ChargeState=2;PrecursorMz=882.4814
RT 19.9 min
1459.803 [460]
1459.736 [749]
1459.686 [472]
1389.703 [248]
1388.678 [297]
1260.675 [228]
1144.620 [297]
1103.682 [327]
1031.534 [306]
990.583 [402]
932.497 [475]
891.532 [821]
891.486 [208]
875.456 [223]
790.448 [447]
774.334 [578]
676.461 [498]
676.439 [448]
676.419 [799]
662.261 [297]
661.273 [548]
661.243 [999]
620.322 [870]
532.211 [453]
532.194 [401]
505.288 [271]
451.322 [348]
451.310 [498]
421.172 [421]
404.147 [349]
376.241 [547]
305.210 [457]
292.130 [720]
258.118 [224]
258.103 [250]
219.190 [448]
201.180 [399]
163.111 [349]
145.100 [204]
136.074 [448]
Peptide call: (itraq8)-AEDIVAINSESGVR
Probability correct: 90%
Not ruled out: none found
PTMs: an iTRAQ 8-plex tag on the N-terminus
Theoretical neutral mass: 1762.9368 Da
Precursor error: +6.5 ppm
Intensity explained: 20%
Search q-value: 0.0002
Residues the ladder does not order: A6-R14
Fragment ions:
1459.803 [460] unassigned
1459.736 [749] unassigned
1459.686 [472] unassigned
1389.703 [248] unassigned
1388.678 [297] y13+
1260.675 [228] unassigned
1144.620 [297] y11+
1103.682 [327] unassigned
1031.534 [306] y10+
990.583 [402] unassigned
932.497 [475] y9+
891.532 [821] unassigned
891.486 [208] unassigned
875.456 [223] unassigned
790.448 [447] unassigned
774.334 [578] unassigned
676.461 [498] unassigned
676.439 [448] unassigned
676.419 [799] unassigned
662.261 [297] unassigned
661.273 [548] unassigned
661.243 [999] unassigned
620.322 [870] b3+
532.211 [453] unassigned
532.194 [401] unassigned
505.288 [271] b2+
451.322 [348] unassigned
451.310 [498] unassigned
421.172 [421] unassigned
404.147 [349] unassigned
376.241 [547] b1+
305.210 [457] whole tag
292.130 [720] unassigned
258.118 [224] unassigned
258.103 [250] unassigned
219.190 [448] unassigned
201.180 [399] unassigned
163.111 [349] unassigned
145.100 [204] unassigned
136.074 [448] unassigned

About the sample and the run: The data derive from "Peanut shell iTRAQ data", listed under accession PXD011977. Organism: Arachis hypogaea. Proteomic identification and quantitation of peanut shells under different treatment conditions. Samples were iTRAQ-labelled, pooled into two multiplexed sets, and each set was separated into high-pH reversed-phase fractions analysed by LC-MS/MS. Recorded for this sample: run type: fraction series; material: shell; extract: high-pH reversed-phase peptide fraction; itraq channels: mixed treatment conditions. The peptides come from proteins digested with trypsin. Analysis was carried out on TripleTOF 5600.